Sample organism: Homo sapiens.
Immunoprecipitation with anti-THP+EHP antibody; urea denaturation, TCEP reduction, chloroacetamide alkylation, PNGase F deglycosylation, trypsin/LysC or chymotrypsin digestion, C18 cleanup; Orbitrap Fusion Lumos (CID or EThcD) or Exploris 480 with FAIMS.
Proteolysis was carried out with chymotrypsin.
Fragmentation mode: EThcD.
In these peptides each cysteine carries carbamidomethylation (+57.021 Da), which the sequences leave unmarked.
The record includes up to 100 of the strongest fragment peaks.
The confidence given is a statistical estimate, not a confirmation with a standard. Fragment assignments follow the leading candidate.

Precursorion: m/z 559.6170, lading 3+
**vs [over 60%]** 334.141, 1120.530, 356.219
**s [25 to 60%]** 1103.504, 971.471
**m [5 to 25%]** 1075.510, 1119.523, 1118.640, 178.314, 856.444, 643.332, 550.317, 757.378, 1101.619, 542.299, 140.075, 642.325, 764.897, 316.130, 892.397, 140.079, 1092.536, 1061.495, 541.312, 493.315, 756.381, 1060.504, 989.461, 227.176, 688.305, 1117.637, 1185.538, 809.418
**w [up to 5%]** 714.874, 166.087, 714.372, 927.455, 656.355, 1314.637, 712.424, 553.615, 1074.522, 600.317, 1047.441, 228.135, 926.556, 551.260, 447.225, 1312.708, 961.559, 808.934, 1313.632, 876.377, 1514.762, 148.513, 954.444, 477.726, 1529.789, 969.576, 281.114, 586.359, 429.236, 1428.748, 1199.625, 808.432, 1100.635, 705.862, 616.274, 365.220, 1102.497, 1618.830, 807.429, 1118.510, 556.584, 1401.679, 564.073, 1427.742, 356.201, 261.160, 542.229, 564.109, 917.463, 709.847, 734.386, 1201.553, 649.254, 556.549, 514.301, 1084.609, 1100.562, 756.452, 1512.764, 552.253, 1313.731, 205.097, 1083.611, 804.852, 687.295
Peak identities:
mz,ion
166.087,y1
917.463,y8
1201.553,y10
1185.538,z10
1313.632,z11
757.378,z13(2+)
261.160,b2
705.862,b12(2+)
756.381,b13(2+)
365.220,c3
493.315,c4
1100.562,c9
1199.625,c10
600.317,c10(2+)
1312.708,c11
1427.742,c12
714.372,c12(2+)
764.897,c13(2+)
1314.637,z11+H
1401.679,z12+H
1514.762,z13+H
553.615,precursor-H2O(3+)
714.874,c12(2+) iso1
1428.748,c12 iso1
Best hit: FLSKHM[+15.9949]PPEVLDTF (confidence 90%)
Modified residues: oxidation on M6
Monoisotopic mass: 1675.8280 Da
Residues whose order the peaks leave open: H5-M6, P7-E9